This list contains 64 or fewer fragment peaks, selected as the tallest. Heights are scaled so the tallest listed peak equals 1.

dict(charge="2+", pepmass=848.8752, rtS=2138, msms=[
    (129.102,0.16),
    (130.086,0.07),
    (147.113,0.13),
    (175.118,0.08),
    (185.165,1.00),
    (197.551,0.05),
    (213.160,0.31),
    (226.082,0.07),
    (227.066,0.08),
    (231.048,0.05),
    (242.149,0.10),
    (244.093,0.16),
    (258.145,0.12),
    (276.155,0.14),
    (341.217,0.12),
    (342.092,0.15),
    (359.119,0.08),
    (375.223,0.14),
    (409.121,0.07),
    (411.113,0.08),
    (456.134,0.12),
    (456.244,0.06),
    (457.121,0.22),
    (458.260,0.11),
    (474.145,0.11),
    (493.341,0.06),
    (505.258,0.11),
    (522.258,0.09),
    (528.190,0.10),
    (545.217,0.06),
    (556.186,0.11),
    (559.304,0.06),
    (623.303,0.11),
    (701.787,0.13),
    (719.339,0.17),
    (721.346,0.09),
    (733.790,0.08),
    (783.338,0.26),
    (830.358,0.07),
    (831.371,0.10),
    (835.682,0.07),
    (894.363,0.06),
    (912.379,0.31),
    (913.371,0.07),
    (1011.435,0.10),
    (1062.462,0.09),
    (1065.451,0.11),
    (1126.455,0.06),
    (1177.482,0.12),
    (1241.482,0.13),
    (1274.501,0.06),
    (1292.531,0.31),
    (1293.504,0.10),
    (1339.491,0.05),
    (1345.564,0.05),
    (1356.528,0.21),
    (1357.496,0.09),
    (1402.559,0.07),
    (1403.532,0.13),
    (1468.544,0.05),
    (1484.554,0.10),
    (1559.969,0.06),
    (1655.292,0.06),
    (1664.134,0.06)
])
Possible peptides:
  VIQDDDVEC(cam)TM(ox)VEK, 0.99
Modifications: carbamidomethylation on C9 and oxidation on M11 | Elemental formula: C68H113N17O29S2 | Monoisotopic mass: 1695.7332 Da | Bond coverage: 10 of 13 | Observed mass: 1695.736 Da | Residues the ladder does not order: V1-I2, D5-V7
Fragment annotation: {"y1+": 147.113, "y2+": 276.155, "y3+": 375.223, "y4+": 522.258, "y5+": 623.303, "y6+": 783.338, "y7+": 912.379, "y11+": 1356.528, "b2+": 213.160, "b3+": 341.217, "b4+": 456.244, "y1-H2O+": 129.102, "y1-NH3+": 130.086, "y2-H2O+": 258.145, "y4-CH4SO+": 458.260, "y5-CH4SO+": 559.304, "y6-CH4SO+": 719.339, "y7-H2O+": 894.363, "y11-CH4SO+": 1292.531, "y11-NH3+": 1339.491, "y12-H2O++": 733.790, "a2+": 185.165, "internal IQ": 242.149, "internal QD": 244.093, "internal QDD": 359.119, "internal C(cam)TM(ox)": 409.121, "internal QDDD": 474.145}

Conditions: Source species: Homo sapiens. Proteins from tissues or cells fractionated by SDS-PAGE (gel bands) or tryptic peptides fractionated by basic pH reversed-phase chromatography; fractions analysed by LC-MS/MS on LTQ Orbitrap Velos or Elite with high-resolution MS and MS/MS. Experimental condition: clinical group: histologically normal; time: adult; material: B cells; extract: basic reversed-phase peptide fractionation; method: basic reversed-phase fractionation, LTQ Orbitrap Elite; fraction: 16. Precursors were fragmented using HCD.